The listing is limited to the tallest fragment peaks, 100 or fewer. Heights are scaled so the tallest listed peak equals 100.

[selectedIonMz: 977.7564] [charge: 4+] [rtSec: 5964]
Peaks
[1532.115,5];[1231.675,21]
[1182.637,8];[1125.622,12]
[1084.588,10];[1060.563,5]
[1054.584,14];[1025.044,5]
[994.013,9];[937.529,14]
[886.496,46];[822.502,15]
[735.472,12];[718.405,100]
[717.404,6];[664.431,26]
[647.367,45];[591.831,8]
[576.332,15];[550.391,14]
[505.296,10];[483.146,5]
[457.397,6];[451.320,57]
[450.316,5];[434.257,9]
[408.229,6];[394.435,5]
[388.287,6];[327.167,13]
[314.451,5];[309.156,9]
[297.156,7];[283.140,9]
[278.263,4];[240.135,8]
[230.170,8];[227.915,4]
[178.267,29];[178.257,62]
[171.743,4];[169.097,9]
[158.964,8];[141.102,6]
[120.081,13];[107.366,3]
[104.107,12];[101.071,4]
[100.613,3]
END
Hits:
- (+304.21)-EAAAAPAPAAGP(+15.99)GQMSFTFASPTQVFFDSANVK(+304.21) [60%]
- (+304.21)-EAAAAPAPAAGPGQM(+15.99)SFTFASPTQVFFDSANVK(+304.21) [35%]
Organism: Mus musculus; Neutral mass: 3906.996 Da
Annotated peaks (first sequence): 101.07 is immonium Q, 120.08 is immonium F, 141.10 is internal AP-CO, 169.10 is internal AP, 240.14 is internal AAP, 297.16 is internal PAAG, 309.16 is internal PTQ-H2O, 327.17 is internal PTQ, 434.26 is b1, 451.32 is y1, 505.30 is b2, 550.39 is y2, 576.33 is b3, 647.37 is b4, 664.43 is y3, 718.41 is b5, 735.47 is y4, 822.50 is y5, 886.50 is b7, 937.53 is y6, 1054.58 is b9, 1084.59 is y7, 1125.62 is b10, 1182.64 is b11, 1231.68 is y8

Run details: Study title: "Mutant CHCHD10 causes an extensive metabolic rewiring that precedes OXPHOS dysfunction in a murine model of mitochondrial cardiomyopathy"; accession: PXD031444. Organism(s): Mus musculus. Sample conditions: material: heart. Digestion protease: trypsin. Data were collected with HCD fragmentation on Orbitrap Fusion Lumos.